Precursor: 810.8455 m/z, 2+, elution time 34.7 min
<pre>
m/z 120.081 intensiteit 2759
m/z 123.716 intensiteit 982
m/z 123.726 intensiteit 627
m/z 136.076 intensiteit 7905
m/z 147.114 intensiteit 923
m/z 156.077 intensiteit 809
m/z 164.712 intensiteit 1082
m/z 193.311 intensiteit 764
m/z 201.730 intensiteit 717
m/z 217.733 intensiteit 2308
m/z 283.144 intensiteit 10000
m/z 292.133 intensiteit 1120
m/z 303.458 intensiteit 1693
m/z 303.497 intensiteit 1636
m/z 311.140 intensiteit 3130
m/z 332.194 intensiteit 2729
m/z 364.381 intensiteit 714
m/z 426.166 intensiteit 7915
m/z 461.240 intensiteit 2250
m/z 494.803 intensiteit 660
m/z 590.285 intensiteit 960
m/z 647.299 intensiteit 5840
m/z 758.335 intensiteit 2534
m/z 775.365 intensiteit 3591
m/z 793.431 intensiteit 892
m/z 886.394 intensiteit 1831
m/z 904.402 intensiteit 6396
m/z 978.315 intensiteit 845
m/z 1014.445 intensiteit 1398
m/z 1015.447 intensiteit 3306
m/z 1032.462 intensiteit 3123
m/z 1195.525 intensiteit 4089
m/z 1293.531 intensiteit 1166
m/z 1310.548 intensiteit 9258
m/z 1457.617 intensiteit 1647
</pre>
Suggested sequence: YFDYQEQGEEGQK (confident, 99%)
Monoisotopic mass: 1619.6740 Da
Matched intensity: 85%
Bond coverage: 11 of 12
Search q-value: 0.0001
Protein: Actin-related protein 2/3 complex subunit 2 (Arpc2, Q9VIM5)
Location: 128-140
Marked peaks: y1 at 147.114; y3 at 332.194; y4 at 461.240; y5 at 590.285; y6 at 647.299; y7 at 775.365; y8 at 904.402; y9 at 1032.462; y10 at 1195.525; y11 at 1310.548; y12 at 1457.617; b2 at 311.140; b3 at 426.166; y7-NH3 at 758.335; y8-H2O at 886.394; y9-H2O at 1014.445; y9-NH3 at 1015.447; y11-NH3 at 1293.531; a2 at 283.144; F immonium at 120.081; Y immonium at 136.076

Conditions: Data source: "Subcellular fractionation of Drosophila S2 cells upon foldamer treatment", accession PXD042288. Sampled organism(s): Drosophila melanogaster. Sample conditions: material: cultured cells; medium: Schneider's Drosophila medium; time: 48 h. The peptides result from digestion with trypsin. Data were collected with HCD fragmentation on Q Exactive HF.